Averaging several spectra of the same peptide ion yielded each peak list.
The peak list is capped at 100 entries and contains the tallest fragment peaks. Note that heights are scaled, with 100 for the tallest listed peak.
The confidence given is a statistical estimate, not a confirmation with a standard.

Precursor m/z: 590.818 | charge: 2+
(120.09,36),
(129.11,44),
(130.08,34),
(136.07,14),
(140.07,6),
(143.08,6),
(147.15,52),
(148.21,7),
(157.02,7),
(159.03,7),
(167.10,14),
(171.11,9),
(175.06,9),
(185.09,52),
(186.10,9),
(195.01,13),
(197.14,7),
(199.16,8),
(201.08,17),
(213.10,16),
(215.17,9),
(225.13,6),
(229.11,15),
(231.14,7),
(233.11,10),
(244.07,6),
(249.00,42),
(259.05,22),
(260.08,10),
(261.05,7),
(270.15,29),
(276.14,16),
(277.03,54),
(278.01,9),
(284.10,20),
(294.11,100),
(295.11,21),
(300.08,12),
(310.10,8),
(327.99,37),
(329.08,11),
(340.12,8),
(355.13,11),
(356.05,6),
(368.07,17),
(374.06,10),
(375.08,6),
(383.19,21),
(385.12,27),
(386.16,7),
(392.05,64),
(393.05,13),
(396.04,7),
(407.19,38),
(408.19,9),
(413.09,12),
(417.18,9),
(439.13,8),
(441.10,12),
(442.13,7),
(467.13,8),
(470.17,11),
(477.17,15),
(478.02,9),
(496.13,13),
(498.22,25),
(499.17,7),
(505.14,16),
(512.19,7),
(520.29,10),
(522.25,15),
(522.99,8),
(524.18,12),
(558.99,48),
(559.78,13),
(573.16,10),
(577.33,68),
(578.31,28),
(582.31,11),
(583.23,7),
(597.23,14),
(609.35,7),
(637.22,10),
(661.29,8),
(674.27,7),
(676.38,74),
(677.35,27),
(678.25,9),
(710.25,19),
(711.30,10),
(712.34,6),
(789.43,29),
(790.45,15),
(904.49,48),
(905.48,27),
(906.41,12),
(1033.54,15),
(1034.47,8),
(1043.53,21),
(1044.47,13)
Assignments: {"y1": 147.15, "y2": 294.11, "y3": 407.19, "y4": 520.29, "y5": 577.33, "y6": 676.38, "y7": 789.43, "y8": 904.49, "y9": 1033.54, "b2": 277.03, "b3": 392.05, "b4": 505.14, "b6": 661.29, "y1-18": 129.11, "y2-18": 276.14, "b2-18": 259.05, "b3-18": 374.06, "a2": 249.00, "a4": 477.17, "b3 iso1": 393.05, "y3 iso1": 408.19, "y5 iso1": 578.31, "y6 iso1": 677.35, "y7 iso1": 790.45, "y8 iso1": 905.48}
Putative IDs:
1. M(+15.99)EDIVGLIFK [very high]
Elemental formula: C54H89N11O16S
Calculated monoisotopic mass: 1179.6209 Da
Backbone bonds with an ion: 9 of 9
Order taken from the database: none

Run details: The sample is from Zea mays. Tandem mass spectra were obtained by HCD. Fragment m/z values are accurate only to about 0.5.